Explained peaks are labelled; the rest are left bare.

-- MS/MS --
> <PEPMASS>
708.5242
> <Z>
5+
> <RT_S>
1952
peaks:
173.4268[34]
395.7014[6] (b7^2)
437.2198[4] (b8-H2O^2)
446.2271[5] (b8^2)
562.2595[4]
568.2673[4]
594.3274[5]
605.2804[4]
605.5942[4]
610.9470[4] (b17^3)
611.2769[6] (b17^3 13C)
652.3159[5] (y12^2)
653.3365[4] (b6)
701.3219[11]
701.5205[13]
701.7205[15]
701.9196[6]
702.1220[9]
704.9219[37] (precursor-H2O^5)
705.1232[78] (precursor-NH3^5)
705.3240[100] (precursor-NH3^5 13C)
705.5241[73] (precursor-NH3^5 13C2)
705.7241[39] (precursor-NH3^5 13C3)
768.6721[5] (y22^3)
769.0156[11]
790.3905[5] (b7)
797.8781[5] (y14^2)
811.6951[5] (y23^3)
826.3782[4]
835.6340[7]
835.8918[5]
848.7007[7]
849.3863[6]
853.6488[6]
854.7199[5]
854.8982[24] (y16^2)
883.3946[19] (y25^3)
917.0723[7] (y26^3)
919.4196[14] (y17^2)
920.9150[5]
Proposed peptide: EAARPQHTSQEGQGSHEGGYQGNRPQGGYQGNR (90%)
Explained intensity: 73%; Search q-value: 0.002; Species: Enterocloster hominis; Neutral mass: 3537.585 Da; Order not shown by the fragments: E1-Q6, S9-Q10, G12-H16, Y20-Q21, G22-R33

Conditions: Sample conditions: material: cell lysate; treatment: vehicle (DMSO); time: 4 h. The protease used was trypsin. Spectra were acquired on Orbitrap Fusion.